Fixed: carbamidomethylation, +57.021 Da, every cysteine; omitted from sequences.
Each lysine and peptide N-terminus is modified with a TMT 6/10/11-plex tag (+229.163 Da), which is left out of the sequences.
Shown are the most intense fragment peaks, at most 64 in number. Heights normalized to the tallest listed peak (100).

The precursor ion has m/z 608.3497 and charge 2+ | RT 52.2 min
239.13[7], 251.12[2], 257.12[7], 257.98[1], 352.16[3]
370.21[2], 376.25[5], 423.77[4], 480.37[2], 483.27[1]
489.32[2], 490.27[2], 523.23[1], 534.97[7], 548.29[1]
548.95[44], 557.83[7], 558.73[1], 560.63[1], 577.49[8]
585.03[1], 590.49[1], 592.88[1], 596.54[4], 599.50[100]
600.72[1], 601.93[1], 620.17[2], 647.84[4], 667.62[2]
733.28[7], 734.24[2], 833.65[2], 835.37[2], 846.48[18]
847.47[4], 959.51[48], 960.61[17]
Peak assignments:
m/z 257.12: y2 +HT
m/z 370.21: y3 +L
m/z 733.28: b5
m/z 846.48: b6 +L
m/z 959.51: b7 +L
m/z 548.95: b8++ +H
m/z 239.13: y2-H2O
m/z 352.16: y3-H2O
m/z 599.50: precursor-H2O++
m/z 734.24: b5 isotope
m/z 847.47: b6 isotope
m/z 960.61: b7 isotope
Proposed peptide: EGGFLLLHT
Confidence in the match: 99%
Chemical formula: C54[13C]4H91N12[15N]O15
Precursor mass error: -1.1 ppm
Intensity explained: 79%
Bond coverage: 4 of 8
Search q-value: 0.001
Source protein: Fatty acid synthase (FASN, P49327)
Protein positions: 1338-1346
Protein's organism: Homo sapiens
Observed mass: 1214.685 Da
Cleavage: one end was not made by the enzyme
Stretches of unproven order: E1-L5

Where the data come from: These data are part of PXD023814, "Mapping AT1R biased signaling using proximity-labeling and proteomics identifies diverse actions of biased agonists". Taxon: Homo sapiens. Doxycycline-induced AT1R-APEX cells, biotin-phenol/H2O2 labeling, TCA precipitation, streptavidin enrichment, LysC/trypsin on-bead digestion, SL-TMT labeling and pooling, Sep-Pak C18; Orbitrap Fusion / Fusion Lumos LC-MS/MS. Sample details: material: cells (streptavidin-enriched proximity-labeled proteins); genotype: doxycycline-inducible AT1R-APEX overexpression; extract: biotin-streptavidin enrichment; method: TMT multiplexed labeling, Orbitrap. Proteins were cut into peptides with trypsin. Note that fragmentation was by CID. Expect fragment mass errors of up to 0.5 m/z.